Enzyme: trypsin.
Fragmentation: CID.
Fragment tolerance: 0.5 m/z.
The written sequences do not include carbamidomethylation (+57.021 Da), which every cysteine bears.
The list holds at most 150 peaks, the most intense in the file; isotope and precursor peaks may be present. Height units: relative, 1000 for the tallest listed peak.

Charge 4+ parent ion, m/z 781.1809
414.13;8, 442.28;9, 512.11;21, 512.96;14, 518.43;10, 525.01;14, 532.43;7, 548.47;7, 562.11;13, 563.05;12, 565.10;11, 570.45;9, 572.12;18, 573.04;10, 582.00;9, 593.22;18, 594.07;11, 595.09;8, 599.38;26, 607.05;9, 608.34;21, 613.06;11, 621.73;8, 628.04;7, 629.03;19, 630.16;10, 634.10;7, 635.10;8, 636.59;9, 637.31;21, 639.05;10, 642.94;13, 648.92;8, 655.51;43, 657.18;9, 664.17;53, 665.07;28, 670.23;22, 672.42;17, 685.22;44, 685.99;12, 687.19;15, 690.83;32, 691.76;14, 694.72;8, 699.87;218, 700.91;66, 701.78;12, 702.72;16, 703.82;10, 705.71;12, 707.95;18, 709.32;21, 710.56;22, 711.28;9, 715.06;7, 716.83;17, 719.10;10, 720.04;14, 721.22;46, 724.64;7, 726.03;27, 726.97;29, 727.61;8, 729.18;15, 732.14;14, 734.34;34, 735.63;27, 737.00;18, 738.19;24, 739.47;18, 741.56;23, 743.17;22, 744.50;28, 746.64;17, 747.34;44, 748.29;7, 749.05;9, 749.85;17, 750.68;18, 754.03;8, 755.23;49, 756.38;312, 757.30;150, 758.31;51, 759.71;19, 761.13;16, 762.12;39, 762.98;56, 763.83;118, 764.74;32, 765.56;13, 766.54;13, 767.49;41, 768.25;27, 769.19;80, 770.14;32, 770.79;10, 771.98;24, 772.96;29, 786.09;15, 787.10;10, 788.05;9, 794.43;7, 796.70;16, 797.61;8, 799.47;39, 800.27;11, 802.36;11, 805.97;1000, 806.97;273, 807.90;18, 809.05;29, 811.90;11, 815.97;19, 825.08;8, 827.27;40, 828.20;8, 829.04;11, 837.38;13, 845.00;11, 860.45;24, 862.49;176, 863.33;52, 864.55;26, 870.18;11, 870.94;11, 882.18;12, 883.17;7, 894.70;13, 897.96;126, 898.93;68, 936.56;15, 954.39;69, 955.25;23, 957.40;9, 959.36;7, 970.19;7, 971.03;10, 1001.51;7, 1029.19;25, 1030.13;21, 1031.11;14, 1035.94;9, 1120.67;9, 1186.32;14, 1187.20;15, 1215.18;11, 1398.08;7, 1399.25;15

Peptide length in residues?
Its length is 31 residues.

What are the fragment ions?
805.97 is y16^2, 756.38 is b15^2, 699.87 is b14^2, 862.49 is y17^2, 897.96 is y18^2

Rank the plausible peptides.
IVDLATLTGACVIALGPSIAGVFTPHDTLAK (confidence 98%)

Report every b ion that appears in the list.
b14 and b15.

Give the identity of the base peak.
At m/z 805.97: y16^2, corresponding to the last 16 residues (GPSIAGVFTPHDTLAK), charge 2+.